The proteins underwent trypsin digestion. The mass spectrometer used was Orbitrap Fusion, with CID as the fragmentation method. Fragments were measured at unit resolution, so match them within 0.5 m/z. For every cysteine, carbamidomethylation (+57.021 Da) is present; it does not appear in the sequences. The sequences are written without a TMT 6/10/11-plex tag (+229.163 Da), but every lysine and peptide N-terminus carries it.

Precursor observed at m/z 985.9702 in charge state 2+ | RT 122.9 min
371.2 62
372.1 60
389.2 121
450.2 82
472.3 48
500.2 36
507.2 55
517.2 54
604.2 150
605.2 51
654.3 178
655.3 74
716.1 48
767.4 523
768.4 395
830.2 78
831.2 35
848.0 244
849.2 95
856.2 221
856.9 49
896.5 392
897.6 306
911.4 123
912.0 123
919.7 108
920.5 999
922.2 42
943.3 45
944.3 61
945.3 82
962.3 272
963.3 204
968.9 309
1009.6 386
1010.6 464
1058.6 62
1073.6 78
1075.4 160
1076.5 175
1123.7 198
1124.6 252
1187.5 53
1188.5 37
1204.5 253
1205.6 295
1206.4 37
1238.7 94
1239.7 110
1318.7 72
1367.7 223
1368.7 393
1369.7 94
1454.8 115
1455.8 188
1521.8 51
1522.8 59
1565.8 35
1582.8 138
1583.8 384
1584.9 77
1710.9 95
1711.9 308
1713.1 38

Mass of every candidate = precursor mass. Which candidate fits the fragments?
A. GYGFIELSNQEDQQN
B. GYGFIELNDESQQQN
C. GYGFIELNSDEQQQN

Chosen: B (GYGFIELNDESQQQN). Matched b and y fragment ions: 13 for A, 20 for B and 17 for C.

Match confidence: very high
What each peak is: 371.2 [y3-H2O]; 389.2 [y3]; 450.2 [b2]; 500.2 [y4-NH3]; 507.2 [b3]; 517.2 [y4]; 604.2 [y5]; 605.2 [y5 13C]; 654.3 [b4]; 655.3 [b4 13C]; 716.1 [y6-NH3]; 767.4 [b5]; 830.2 [y7-H2O]; 831.2 [y7-H2O 13C]; 848.0 [y7]; 849.2 [y7 13C]; 896.5 [b6]; 944.3 [y8-H2O]; 945.3 [y8-NH3]; 962.3 [y8]; 963.3 [y8 13C]; 1009.6 [b7]; 1058.6 [y9-NH3]; 1075.4 [y9]; 1123.7 [b8]; 1187.5 [y10-NH3]; 1188.5 [y10-NH3 13C]; 1204.5 [y10]; 1238.7 [b9]; 1367.7 [b10]; 1454.8 [b11]; 1521.8 [y13]; 1522.8 [y13 13C]; 1565.8 [b12-NH3]; 1582.8 [b12]; 1710.9 [b13]